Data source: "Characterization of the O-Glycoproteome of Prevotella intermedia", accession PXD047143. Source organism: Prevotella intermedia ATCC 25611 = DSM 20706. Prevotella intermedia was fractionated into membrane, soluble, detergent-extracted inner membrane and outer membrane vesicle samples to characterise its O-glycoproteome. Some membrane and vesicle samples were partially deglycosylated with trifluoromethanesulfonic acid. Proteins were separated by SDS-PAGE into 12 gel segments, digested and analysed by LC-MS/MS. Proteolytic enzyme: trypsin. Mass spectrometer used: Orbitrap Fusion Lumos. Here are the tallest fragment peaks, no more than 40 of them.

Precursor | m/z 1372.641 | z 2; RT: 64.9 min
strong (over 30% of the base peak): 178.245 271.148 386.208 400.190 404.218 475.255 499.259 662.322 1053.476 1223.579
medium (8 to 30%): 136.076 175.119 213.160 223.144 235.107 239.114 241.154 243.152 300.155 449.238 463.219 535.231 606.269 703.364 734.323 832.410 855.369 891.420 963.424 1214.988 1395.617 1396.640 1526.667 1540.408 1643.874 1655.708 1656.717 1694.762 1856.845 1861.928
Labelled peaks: 175.12 y1 +R, 535.23 y4 +C[Carbamidomethyl]AE, 606.27 y5 +A, 734.32 y6 +Q, 1053.48 y9 +YGV, 1223.58 y11 +GI, 1395.62 y13 +GD, 1526.67 y14 +M, 1655.71 y15 +E, 271.15 b2 +[Delta:H(2)C(2)]-IM, 400.19 b3 +E, 499.26 b4 +V, 662.32 b5 +Y, 243.15 a2, 136.08 imm(Y), 1656.72 y15 isotope
Proposed sequence: [Delta:H(2)C(2)]-IMEVYLNSIEMGDGIYGVQAC[Carbamidomethyl]AER (very likely)
Modifications: an acetaldehyde adduct on the N-terminus and carbamidomethylation on C21; Calculated monoisotopic mass: 2743.2656 Da; Explained intensity: 49%; Backbone bonds with an ion: 13 of 23; Source protein: Biosynthetic peptidoglycan transglycosylase (mtgA, A0A2A6EIC0); Residues: 149-172; Protein's organism: Prevotella intermedia